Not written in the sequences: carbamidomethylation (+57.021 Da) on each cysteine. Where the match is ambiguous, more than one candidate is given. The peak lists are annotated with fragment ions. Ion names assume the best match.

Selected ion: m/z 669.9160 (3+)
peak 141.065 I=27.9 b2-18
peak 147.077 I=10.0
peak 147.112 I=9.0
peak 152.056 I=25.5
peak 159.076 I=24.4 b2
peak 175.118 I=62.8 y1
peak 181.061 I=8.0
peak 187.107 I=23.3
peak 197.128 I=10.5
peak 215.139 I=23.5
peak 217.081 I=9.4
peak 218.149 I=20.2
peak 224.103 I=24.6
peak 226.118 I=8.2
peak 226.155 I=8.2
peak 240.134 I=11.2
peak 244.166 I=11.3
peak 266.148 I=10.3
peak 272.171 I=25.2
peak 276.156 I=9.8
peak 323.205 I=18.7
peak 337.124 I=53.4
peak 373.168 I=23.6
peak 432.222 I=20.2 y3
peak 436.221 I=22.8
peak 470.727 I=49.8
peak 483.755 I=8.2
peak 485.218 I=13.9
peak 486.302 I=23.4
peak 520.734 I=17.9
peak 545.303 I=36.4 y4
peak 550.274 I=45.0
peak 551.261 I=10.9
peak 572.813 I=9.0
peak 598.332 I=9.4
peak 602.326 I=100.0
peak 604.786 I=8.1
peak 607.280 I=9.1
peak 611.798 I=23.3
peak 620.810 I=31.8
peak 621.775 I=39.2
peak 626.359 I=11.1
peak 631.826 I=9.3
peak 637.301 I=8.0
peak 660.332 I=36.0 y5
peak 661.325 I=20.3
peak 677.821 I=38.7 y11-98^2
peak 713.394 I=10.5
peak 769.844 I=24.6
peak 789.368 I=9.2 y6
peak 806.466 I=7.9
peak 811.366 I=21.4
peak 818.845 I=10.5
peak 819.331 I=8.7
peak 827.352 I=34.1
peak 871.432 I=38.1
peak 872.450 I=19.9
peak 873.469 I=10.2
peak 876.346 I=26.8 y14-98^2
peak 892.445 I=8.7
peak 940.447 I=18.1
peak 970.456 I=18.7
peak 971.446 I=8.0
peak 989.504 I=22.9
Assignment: GTDDS(ph)PRDS(ph)QEDLQER, secure, 99%
Calculated monoisotopic mass: 2006.7256 Da | Share of listed intensity explained: 21% | Bonds covered: 6 of 15 | Measured neutral mass: 2006.726 Da | Order not fixed by the main ion series: G1-T2, D3-Q10, Q14-E15

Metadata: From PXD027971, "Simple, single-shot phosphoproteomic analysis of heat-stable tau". Organisms in this study: Macaca mulatta and Rattus norvegicus. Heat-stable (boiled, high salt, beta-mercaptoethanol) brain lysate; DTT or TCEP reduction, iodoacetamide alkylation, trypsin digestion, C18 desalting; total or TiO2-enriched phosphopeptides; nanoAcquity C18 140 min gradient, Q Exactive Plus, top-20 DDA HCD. Recorded for this sample: material: dorsolateral prefrontal cortex; time: 25.3 years of age; age group: aged; extract: heat-stable fraction, TiO2 phosphopeptide enrichment. Proteins were proteolysed with trypsin.